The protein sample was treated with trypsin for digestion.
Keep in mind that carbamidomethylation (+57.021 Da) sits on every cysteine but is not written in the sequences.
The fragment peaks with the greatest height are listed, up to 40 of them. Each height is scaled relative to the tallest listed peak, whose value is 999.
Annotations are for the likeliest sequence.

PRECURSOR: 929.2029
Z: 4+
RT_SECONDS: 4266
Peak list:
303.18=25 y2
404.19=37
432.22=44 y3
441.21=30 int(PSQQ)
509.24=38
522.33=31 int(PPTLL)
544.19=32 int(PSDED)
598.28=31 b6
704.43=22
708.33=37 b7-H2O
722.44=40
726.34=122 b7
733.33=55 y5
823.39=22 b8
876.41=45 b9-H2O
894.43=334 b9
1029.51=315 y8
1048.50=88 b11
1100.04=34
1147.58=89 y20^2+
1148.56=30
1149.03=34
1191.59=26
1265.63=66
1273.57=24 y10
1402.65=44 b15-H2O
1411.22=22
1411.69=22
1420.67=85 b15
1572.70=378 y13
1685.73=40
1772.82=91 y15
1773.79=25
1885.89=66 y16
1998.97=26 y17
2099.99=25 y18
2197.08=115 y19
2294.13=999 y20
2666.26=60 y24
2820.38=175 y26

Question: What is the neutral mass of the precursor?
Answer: Mass (neutral) 3712.782 Da, computed as (m/z − 1.00728) × 4.

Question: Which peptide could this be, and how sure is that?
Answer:
#1 SPTPSQQPAPGPSTSPPTLLSLPSDEDPAKWDEQR, 0.98

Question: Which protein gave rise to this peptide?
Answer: MINDY deubiquitinase domain-containing protein (SMACR_04097, A0A8S8ZK77), residues 229 to 263.

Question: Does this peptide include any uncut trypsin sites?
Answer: Missed after K30; count 1.